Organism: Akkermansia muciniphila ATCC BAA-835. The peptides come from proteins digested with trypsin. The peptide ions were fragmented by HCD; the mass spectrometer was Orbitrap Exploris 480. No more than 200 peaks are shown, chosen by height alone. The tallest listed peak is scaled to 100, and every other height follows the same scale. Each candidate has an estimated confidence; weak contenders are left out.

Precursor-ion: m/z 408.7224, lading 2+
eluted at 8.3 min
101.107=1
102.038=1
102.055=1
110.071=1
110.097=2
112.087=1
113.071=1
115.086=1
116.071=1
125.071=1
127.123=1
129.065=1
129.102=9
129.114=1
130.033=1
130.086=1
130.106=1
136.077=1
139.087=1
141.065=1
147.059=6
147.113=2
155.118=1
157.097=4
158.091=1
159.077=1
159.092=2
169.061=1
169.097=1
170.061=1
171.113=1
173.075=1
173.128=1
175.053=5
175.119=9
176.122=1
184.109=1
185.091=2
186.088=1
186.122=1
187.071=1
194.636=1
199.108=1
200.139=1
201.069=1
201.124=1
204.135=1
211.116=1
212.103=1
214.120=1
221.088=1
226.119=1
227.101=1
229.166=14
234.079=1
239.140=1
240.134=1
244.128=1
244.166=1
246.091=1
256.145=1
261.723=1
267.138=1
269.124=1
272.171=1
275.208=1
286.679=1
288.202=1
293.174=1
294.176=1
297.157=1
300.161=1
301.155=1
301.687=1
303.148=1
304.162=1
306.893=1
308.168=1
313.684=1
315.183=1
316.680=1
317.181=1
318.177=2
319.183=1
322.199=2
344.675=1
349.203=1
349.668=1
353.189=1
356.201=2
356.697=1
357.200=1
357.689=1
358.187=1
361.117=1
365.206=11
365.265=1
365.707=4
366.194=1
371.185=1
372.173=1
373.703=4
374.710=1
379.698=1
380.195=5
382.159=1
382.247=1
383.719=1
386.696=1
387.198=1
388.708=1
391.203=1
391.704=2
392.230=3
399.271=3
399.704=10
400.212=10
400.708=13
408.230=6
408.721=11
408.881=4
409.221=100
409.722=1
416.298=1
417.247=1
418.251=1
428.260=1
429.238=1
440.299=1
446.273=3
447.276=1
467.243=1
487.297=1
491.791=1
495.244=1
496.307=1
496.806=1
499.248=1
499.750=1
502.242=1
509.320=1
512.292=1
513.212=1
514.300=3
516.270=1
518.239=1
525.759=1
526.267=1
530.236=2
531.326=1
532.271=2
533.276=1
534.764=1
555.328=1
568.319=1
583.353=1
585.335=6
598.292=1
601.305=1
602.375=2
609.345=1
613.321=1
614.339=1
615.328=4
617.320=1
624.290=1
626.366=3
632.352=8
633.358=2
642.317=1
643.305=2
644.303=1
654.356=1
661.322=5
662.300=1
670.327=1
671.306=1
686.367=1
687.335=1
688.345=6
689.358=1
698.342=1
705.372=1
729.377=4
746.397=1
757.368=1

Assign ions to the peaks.
imm K 101.107
y1-18 129.102
y1-17 130.086
y1 147.113
a2 157.097
imm W 159.092
b2 185.091
y2-18 186.122
y2 204.135
y5-17^2+ 308.168
y5^2+ 316.680
y5^2+ 13C 317.181
y3 318.177
y3 13C 319.183
y6^2+ 365.206
y6^2+ 13C 365.707
p-17^2+ 400.212
p^2+ 408.721
y4-18 428.260
y4 446.273
y4 13C 447.276
y5-17 615.328
y5 632.352
y5 13C 633.358
b6 670.327

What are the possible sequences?
SPWKNGK, 98%

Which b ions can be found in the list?
b2 and b6.

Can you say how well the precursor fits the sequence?
Theoretical m/z = 408.7218, thus error = +1.5 ppm.